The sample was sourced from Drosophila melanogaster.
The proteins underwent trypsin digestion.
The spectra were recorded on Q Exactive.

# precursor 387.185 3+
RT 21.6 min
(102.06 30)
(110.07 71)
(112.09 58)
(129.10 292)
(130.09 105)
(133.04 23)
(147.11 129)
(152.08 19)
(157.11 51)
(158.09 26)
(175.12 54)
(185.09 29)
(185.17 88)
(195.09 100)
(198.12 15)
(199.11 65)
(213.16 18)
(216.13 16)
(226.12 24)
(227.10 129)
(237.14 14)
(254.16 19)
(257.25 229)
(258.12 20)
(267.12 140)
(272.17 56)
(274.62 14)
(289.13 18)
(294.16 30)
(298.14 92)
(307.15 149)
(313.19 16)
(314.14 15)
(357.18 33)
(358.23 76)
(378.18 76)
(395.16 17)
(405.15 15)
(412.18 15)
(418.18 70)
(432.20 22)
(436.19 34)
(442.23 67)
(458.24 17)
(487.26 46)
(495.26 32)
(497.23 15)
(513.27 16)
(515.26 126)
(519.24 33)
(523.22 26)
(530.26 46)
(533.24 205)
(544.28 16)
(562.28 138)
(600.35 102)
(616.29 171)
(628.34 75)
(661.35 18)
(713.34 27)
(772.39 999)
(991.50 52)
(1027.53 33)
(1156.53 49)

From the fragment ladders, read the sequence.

The neutral mass calculated from the precursor m/z 387.185 and charge 3+ is 1158.533 Da.

y ladder, starting at 19.018 for water plus a proton, read from the C-terminus:
y1 147.11: +128.09 = K
y2 307.15: +160.04 = C(+57.02)
y3 436.19: +129.04 = E
y4 533.24: +97.05 = P
Step from the last y ion to MH+: 626.30 = a gap (residues unknown)

b fragments, read from the N-terminus, starting with one proton (1.007):
b2 216.13: +215.12 = tentatively K + S, order unknown
b3 313.19: +97.06 = P
b4 442.23: +129.04 = E
b5 513.27: +71.04 = A

Between the cleavages of b 513.27 and y 533.24, by the precursor mass: 114.04 = N

Partial sequence: <gap 215.12>PEANPEC(cam)K.

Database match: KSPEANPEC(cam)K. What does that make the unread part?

The gap of 215.12 is KS, calculated 215.127.
Whole peptide: calculated 1158.534 Da, measured 1158.533.

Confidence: 99%
What each peak is:
- immonium E, 102.06
- y1-H2O, 129.10
- y1-NH3, 130.09
- immonium C(cam), 133.04
- y1, 147.11
- b2-H2O, 198.12
- b2-NH3, 199.11
- b2, 216.13
- y4-H2O(2+), 258.12
- y4(2+), 267.12
- y2-H2O, 289.13
- internal-PEA, 298.14
- y2, 307.15
- b3, 313.19
- internal-SPE, 314.14
- internal-PEAN, 412.18
- y3-H2O, 418.18
- y3, 436.19
- b4, 442.23
- b5-H2O, 495.26
- b5, 513.27
- y4, 533.24